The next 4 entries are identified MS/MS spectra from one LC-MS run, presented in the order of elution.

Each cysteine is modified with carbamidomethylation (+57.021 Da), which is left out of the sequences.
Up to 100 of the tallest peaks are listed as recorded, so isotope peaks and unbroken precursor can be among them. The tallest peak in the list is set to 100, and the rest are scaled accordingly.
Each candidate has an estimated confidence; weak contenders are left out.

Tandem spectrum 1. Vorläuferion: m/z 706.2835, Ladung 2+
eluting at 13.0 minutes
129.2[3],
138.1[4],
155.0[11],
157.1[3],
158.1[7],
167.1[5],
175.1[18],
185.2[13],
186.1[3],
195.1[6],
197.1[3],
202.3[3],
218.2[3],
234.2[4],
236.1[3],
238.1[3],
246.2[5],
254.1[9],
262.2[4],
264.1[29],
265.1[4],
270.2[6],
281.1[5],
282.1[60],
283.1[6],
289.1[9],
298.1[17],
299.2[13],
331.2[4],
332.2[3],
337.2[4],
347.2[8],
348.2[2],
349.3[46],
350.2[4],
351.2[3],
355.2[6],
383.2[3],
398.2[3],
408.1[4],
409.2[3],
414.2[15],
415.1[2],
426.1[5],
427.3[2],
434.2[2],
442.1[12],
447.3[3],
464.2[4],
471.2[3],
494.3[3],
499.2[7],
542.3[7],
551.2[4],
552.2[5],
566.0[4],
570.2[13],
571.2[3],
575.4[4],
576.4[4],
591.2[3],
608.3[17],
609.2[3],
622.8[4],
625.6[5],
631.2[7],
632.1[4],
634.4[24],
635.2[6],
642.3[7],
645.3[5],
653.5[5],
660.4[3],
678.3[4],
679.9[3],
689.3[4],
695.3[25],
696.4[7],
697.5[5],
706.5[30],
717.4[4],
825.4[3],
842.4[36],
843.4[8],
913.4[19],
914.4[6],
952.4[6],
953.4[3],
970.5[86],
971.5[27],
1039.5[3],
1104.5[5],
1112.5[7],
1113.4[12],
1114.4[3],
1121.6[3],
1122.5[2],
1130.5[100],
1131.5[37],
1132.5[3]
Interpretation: SGHCGAFSGSDSSR
Reliability: 0.99
Next best: none
Mods: only the fixed ones
Elemental formula: C54H82N20O23S
Theoretical neutral mass: 1410.5582 Da
Bond coverage: 12 of 13
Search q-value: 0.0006
Measured neutral mass: 1410.552 Da
Peak identities:
- y11, 1130.5
- y10, 970.5
- b3, 282.1
- y3, 349.3
- y11 M+1, 1131.5
- y8, 842.4
- b3-18, 264.1
- y10 M+1, 971.5
- y7, 695.3
- y12^2, 634.4
- y9, 913.4
- y1, 175.1
- y6, 608.3
- a4, 414.2
- b6, 570.2
- y11-17, 1113.4
- b4, 442.1
- a3, 254.1
- a6, 542.3
- b5, 499.2
- y11-18, 1112.5
- y1-17, 158.1
- y7 M+1, 696.4
- y10-18, 952.4
- y9 M+1, 914.4
- b6-18, 552.2
- a7, 689.3
- y3-18, 331.2
- y3 M+1, 350.2
- y4, 464.2
- y5, 551.2
- y7-17, 678.3
- b7, 717.4
- y2, 262.2
- y6-17, 591.2
- y11-17 M+1, 1114.4
- b6 M+1, 571.2
- y6 M+1, 609.2
- a5, 471.2
- y1-18, 157.1

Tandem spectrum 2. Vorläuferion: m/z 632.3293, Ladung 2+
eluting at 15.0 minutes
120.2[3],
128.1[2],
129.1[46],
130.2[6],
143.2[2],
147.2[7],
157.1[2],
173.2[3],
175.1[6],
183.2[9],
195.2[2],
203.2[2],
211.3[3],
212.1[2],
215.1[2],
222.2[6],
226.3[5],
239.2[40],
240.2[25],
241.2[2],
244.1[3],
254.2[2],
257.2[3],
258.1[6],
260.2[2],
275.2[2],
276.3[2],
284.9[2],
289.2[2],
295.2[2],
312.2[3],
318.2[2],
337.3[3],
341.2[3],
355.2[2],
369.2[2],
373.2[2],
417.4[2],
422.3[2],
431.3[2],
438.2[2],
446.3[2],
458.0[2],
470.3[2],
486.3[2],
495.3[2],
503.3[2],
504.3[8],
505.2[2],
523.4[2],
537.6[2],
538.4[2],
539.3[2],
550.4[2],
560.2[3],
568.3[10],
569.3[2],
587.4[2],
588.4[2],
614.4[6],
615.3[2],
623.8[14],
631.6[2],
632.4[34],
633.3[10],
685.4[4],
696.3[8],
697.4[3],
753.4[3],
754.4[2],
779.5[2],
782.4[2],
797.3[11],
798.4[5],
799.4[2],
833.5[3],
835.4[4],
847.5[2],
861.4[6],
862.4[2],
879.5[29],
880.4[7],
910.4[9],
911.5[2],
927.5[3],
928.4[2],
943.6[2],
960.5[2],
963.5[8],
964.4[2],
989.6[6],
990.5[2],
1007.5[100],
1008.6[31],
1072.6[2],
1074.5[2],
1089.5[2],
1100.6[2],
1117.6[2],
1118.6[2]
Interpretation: QKPITPETAEK and a sodium ion in place of a proton (+21.982 Da), position not fixed by the fragments
Reliability: 0.90
Next best: none
Measured neutral mass: 1262.644 Da
Peak identities:
- y9, 1007.5
- y1-18, 129.1
- b2-18, 239.2
- y9 M+1, 1008.6
- y7, 797.3
- b5 or y10^2, 568.3
- y8, 910.4
- y6, 696.3
- y9^2, 504.3
- y1, 147.2
- y9-18, 989.6
- y7 M+1, 798.4
- b2, 257.2
- b3-17, 337.3
- y6 M+1, 697.4
- b5-18, 550.4
- b10-17, 1100.6
- a10, 1089.5
- y8 M+1, 911.5

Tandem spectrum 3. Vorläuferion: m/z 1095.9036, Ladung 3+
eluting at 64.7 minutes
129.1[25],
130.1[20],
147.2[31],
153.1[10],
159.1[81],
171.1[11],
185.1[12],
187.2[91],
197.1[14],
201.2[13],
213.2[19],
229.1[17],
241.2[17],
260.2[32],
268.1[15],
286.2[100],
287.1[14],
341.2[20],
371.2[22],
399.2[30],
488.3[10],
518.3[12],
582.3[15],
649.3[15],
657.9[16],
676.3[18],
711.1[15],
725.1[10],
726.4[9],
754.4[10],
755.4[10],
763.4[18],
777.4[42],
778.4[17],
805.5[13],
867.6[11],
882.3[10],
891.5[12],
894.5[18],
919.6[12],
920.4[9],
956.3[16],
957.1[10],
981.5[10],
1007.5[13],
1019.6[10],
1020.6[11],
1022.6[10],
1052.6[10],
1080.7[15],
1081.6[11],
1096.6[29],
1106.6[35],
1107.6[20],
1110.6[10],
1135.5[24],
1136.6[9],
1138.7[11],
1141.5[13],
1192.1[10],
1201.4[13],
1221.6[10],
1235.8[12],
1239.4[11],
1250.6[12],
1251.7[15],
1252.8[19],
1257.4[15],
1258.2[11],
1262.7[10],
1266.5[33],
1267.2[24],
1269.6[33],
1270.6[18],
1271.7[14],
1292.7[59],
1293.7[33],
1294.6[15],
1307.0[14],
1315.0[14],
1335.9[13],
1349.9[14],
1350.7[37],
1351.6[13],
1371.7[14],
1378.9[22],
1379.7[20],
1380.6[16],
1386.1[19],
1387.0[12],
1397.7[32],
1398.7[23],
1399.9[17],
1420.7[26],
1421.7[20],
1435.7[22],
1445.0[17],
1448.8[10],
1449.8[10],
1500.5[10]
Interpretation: SVVLMSHLGRPDGVPMPDKYSLEPVAVELK, carrying a sodium ion in place of a proton (+21.982 Da) at an undetermined site
Reliability: 0.90
Next best: none
Measured neutral mass: 3284.689 Da
Peak identities:
- b3, 286.2
- b2, 187.2
- a2, 159.1
- b12, 1292.7
- y10, 1106.6
- y11, 1269.6
- b23^2 or y23^2, 1266.5
- b12 M+1, 1293.7
- y2, 260.2
- y12, 1397.7
- y1, 147.2
- b4, 399.2
- a14, 1420.7
- y1-18, 129.1
- y12 M+1, 1398.7
- y25^2, 1378.9
- y3-18 or a4, 371.2
- y10 M+1, 1107.6
- y11 M+1, 1270.6
- b10, 1080.7
- b3-18, 268.1
- y14^2, 805.5
- y16^2 or y25^3, 919.6
- b10 M+1, 1081.6
- y7, 755.4
- b14^2, 725.1
- y4, 488.3
- y9, 1019.6
- b7, 754.4
- a10, 1052.6
- b14, 1448.8
- a7, 726.4

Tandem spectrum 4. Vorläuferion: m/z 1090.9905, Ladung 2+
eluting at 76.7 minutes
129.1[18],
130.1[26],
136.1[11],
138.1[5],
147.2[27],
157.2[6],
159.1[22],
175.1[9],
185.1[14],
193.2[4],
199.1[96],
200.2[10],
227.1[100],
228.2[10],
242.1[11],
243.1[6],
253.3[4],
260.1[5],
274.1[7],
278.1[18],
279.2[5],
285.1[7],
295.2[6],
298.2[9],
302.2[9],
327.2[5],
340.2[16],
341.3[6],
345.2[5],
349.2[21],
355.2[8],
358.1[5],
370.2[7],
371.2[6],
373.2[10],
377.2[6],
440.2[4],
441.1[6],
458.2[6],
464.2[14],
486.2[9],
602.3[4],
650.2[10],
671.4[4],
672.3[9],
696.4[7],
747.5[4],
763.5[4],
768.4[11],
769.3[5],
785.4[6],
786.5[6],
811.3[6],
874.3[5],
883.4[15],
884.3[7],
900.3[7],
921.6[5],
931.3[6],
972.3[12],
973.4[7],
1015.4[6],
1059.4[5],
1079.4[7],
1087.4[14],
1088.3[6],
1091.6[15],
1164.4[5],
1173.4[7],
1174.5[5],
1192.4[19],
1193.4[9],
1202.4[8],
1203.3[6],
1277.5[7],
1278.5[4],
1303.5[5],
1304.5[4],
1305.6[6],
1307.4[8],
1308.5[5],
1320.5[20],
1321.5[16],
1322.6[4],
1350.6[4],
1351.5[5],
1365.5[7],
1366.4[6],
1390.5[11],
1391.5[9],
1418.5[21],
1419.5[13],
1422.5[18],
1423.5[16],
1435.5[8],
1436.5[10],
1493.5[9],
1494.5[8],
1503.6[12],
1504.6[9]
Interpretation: LLLAGYDDFNCNIWDAMK + a sodium ion in place of a proton (+21.982 Da) (site open)
Reliability: 0.90
Next best: none
Measured neutral mass: 2179.966 Da
Peak identities:
- b2, 227.1
- a2, 199.1
- y1, 147.2
- y1-17, 130.1
- immonium W, 159.1
- y3, 349.2
- b12, 1418.5
- y2, 278.1
- y1-18, 129.1
- b3, 340.2
- b8, 883.4
- y4, 464.2
- b12 M+1, 1419.5
- a12, 1390.5
- immonium Y, 136.1
- y5, 650.2
- y11, 1435.5
- b8 M+1, 884.3
- y2-18, 260.1
- b11, 1304.5

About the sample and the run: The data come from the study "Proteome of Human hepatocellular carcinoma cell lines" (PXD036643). organism=Homo sapiens. Proteomic profiling of nine commonly used hepatocellular carcinoma cell lines, with each cell line's digest fractionated by high-pH reversed-phase chromatography into six fractions and analysed by data-dependent LC-MS/MS. The aim is a proteome overview of the cell lines and a spectral library for DIA quantification. The runs here are the six fractions of one replicate of the HCCLM3 cell line. Cells lysed in T-PER with sonication, FASP trypsin digestion, high-pH reversed-phase tip fractionation into six fractions; nanoLC C18 80-min gradient on Orbitrap Fusion Lumos, DDA with HCD and ion-trap MS2. Sample details: run type: fraction series; strain: HCCLM3; material: cultured cells; health: hepatocellular carcinoma; medium: DMEM with 10% fetal bovine serum; extract: whole-cell lysate tryptic peptides, high-pH reversed-phase fractionated; fraction: 1. Proteolysis was carried out with trypsin. Which fragmentation method? HCD. Fragment tolerance: 0.5 m/z.